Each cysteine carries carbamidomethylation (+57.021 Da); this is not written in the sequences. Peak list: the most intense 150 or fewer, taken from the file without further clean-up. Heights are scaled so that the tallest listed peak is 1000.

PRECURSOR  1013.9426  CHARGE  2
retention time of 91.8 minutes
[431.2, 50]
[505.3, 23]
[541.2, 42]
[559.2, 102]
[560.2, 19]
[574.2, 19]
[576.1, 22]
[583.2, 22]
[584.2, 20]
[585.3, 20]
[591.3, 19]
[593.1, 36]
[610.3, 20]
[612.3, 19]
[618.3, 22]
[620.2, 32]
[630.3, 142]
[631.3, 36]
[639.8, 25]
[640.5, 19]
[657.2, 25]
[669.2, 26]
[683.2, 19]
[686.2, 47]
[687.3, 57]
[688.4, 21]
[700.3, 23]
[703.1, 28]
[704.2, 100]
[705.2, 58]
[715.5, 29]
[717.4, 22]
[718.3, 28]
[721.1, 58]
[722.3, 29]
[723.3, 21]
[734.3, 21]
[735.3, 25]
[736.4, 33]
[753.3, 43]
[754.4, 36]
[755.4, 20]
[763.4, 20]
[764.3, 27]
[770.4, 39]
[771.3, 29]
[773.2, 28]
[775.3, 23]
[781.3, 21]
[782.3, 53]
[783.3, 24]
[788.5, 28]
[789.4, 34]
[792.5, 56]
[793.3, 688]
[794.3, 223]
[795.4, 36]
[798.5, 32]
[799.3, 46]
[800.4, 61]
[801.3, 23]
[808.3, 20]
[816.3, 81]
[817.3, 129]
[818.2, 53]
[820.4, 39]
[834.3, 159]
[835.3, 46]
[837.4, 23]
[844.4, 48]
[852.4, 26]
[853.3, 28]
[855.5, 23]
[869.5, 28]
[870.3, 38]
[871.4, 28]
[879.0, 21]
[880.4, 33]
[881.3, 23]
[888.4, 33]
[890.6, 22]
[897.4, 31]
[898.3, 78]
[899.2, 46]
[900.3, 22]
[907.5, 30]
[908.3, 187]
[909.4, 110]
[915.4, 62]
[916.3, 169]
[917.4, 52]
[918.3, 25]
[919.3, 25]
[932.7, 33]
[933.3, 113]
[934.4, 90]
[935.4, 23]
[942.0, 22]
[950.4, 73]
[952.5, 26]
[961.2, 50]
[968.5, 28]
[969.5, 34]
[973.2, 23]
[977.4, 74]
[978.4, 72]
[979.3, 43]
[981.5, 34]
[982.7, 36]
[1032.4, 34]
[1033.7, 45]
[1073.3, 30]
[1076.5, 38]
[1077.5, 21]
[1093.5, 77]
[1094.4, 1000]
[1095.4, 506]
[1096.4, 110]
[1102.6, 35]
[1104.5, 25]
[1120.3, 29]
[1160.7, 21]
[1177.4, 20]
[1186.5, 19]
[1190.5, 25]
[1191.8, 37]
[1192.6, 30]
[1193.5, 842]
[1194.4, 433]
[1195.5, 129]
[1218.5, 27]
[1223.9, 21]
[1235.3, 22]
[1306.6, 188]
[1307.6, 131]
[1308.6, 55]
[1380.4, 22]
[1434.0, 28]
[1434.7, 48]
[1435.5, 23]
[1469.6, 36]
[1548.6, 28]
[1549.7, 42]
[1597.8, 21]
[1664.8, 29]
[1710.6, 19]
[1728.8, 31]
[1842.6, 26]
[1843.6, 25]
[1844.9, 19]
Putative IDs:
1. TDM[+15.9949]DNQIVVSDYAQMDR[+10.0083] 99%
Modifications: oxidation on M3 and a heavy SILAC label on R17
Calculated mass: 2025.8647 Da
Intensity explained: 62%
Cleavages seen: 11 of 16
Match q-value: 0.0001
From protein: T-complex protein 1 subunit delta (CCT4, P50991)
Residues: 258-274
Species: Homo sapiens
Precursor neutral mass: 2025.871 Da
Order not fixed by the main ion series: T1-D4, M15-R17
Ions assigned:
- 431.2: y3+
- 541.2: y4-H2O+
- 559.2: y4+
- 560.2: y4+ isotope
- 576.1: b5-NH3+
- 593.1: b5+
- 612.3: y5-H2O+
- 630.3: y5+
- 631.3: y5+ isotope
- 703.1: b6-H2O+
- 704.2: b6-NH3+
- 705.2: b6-NH3+ isotope
- 721.1: b6+
- 722.3: b6+ isotope
- 775.3: y6-H2O+
- 793.3: y6+
- 794.3: y6+ isotope
- 816.3: b7-H2O+
- 817.3: b7-NH3+
- 818.2: b7-NH3+ isotope
- 834.3: b7+
- 835.3: b7+ isotope
- 908.3: y7+
- 909.4: y7+ isotope
- 916.3: b8-NH3+
- 917.4: b8-NH3+ isotope
- 933.3: b8+
- 977.4: y8-H2O+
- 1032.4: b9+
- 1094.4: y9+
- 1095.4: y9+ isotope
- 1193.5: y10+
- 1194.4: y10+ isotope
- 1306.6: y11+
- 1307.6: y11+ isotope
- 1434.7: y12+
- 1435.5: y12+ isotope
- 1548.6: y13+
- 1710.6: b15-NH3+

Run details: The sample was sourced from Homo sapiens. Sample details: strain: RPE-1; material: cell lysate; extract: GFP nanotrap immunoprecipitation; silac channels: GFP (light), GFP-SNX3 (medium), GFP-SNX12 (heavy). Proteins were digested with trypsin. The measurements used LTQ Orbitrap Velos as the mass spectrometer and CID for fragmentation. Fragment tolerance: 0.5 m/z.